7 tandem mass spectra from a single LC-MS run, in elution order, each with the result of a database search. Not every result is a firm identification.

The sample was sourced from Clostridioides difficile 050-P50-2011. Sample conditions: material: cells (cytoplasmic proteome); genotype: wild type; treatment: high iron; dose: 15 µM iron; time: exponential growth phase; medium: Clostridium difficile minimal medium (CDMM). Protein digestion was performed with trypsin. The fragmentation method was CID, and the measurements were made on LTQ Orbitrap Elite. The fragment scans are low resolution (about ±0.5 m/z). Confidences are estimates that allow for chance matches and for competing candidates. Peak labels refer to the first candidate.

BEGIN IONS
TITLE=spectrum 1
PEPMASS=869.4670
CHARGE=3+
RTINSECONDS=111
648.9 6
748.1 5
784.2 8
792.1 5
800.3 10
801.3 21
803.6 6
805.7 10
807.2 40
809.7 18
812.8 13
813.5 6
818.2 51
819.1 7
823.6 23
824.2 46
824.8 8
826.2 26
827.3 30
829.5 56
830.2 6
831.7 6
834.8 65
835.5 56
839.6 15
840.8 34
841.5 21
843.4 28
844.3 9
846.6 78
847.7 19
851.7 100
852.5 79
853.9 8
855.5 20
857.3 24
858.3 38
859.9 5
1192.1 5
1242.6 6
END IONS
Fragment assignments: -
Candidate: not identified
Precursor neutral mass: 2605.379 Da

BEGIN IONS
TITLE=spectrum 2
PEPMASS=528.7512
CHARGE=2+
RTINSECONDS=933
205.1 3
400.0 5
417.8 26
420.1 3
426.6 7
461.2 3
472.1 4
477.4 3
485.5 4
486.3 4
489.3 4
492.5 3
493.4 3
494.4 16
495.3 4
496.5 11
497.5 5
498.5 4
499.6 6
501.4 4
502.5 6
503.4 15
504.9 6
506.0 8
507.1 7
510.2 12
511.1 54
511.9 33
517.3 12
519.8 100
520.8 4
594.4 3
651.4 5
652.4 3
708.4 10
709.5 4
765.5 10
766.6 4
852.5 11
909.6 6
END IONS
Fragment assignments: -
Candidate: no peptide assigned
Precursor neutral mass: 1055.488 Da

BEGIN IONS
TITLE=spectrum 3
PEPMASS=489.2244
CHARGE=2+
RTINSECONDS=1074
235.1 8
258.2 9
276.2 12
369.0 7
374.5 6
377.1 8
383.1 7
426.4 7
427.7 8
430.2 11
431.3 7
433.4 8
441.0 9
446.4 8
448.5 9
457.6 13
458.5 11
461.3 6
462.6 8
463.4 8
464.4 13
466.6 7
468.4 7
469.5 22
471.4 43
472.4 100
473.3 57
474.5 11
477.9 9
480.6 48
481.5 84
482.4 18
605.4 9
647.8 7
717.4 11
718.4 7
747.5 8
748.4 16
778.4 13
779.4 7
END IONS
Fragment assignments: -
Candidate: none found
Precursor neutral mass: 976.434 Da

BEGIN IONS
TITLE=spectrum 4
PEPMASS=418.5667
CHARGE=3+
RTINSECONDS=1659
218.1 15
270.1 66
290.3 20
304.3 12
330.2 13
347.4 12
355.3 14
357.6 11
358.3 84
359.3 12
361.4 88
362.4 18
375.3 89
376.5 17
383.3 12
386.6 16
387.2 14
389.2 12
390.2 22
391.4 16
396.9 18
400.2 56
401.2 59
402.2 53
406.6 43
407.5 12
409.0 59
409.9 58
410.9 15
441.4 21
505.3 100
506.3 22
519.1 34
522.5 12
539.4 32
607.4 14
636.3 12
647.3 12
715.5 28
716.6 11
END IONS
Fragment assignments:
mz,ion
505.3,y5
715.5,y7 +PI
358.3,y7^2
539.4,b5
270.1,b5^2
636.3,b6 +P
375.3,b7^2 +I
506.3,y5 isotope
716.6,y7 isotope
Candidate: KHASDPISTIGK
Probability correct: 30%
Also possible: none found
Precursor neutral mass: 1252.678 Da

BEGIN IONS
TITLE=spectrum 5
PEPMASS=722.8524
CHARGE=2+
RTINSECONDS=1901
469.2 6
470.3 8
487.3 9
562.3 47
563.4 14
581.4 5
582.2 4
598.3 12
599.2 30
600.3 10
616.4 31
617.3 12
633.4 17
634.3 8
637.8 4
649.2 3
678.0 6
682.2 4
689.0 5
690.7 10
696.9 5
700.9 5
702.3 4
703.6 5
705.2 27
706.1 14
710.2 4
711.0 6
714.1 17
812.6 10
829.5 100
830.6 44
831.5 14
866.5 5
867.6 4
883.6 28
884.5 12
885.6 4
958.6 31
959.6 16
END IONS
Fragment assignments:
mz,ion
562.3,y6
633.4,y7 +A
829.5,y9 +PV
958.6,y10 +E
487.3,b5
616.4,b6 +E
883.6,b9 +PVA
470.3,b5-17
598.3,b6-18
599.2,b6-17
866.5,b9-17
812.6,b8 or y9-17
714.1,precursor-18^2
563.4,y6 isotope
600.3,b6-17 isotope
617.3,b6 isotope
634.3,y7 isotope
830.6,y9 isotope
884.5,b9 isotope
959.6,y10 isotope
Candidate: GDSNLEPVAPGSSSK
Probability correct: 80%
Also possible: none found
Precursor neutral mass: 1443.690 Da

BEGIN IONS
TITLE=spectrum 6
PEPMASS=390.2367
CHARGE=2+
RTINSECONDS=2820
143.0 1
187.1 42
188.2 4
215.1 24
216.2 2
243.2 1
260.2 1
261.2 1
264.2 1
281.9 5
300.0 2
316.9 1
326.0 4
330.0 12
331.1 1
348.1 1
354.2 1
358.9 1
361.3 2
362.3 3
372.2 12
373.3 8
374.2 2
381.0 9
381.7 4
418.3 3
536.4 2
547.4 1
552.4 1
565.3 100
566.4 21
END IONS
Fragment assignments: -
Candidate: no confident match
Precursor neutral mass: 778.459 Da

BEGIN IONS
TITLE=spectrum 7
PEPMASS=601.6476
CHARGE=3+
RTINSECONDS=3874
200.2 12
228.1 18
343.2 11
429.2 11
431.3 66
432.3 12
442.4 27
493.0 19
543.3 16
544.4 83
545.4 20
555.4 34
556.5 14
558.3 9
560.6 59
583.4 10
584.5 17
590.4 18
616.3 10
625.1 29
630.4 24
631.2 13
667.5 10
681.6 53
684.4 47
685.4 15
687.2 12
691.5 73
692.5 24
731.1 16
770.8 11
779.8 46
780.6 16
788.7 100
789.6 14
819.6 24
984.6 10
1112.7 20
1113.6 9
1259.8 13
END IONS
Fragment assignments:
mz,ion
687.2,y11^2
431.3,b3 +(ac)-KIM(ox)
560.6,b4 +E
788.7,b6 +NN
543.3,b4-17
442.4,b7-18^2
1112.7,y9-17 or b9-17
Candidate: (ac)-KIM(ox)ENNIIDEIEKR
Probability correct: 15%
Also possible: LEWIAASRSKAHDYR, 10%
More than one peptide fits the precursor and some of the fragments.
Precursor neutral mass: 1801.921 Da